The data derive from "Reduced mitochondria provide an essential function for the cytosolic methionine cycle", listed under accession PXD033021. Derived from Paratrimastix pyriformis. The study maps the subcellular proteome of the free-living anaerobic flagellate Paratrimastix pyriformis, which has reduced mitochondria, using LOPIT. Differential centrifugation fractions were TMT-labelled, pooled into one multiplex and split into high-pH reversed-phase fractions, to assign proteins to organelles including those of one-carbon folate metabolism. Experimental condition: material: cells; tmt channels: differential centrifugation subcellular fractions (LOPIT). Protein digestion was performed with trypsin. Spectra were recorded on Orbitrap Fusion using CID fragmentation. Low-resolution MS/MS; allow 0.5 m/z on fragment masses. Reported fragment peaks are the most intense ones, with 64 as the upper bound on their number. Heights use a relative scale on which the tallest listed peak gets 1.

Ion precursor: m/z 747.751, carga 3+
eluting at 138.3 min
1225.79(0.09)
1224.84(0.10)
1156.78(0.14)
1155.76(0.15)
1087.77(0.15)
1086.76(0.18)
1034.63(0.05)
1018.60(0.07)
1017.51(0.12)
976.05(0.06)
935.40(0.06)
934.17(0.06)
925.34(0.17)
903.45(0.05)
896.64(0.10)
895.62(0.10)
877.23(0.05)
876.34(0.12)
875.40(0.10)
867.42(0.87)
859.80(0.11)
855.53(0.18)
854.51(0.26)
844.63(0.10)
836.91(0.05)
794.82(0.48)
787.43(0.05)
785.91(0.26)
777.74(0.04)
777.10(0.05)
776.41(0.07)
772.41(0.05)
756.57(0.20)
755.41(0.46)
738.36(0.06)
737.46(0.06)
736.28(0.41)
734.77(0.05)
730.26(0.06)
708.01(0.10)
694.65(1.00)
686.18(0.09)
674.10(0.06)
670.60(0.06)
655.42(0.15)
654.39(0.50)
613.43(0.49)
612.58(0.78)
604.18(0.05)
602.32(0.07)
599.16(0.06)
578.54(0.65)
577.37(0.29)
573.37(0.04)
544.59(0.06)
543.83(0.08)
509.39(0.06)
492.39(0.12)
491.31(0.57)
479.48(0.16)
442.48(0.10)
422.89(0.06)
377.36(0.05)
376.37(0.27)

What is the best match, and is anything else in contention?
(+229.16)-IVGLPWSNGAYVTYDK(+229.16)
Posterior probability: 0.99

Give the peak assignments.
376.37 is y1; 491.31 is y2; 654.39 is y3; 755.41 is y4; 854.51 is y5; 1017.51 is y6; 509.39 is y6^2+; 573.37 is y8^2+; 674.10 is y10^2+; 442.48 is b2; 895.62 is b6; 577.37 is b9^2+; 1224.84 is b10; 694.65 is b11^2+; 794.82 is b13^2+; 876.34 is b14^2+; 612.58 is b4 or b10^2+; 377.36 is y1 M+1; 492.39 is y2 M+1; 655.42 is y3 M+1; 756.57 is y4 M+1; 855.53 is y5 M+1; 1018.60 is y6 M+1; 1225.79 is b10 M+1

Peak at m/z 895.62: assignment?
The signal at m/z 895.62 corresponds to b6, namely the first 6 residues (IVGLPW), charge 1+.

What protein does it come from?
Outer membrane protein (PAPYR_5865, A0ABQ8UGU1), residues 1152 to 1167.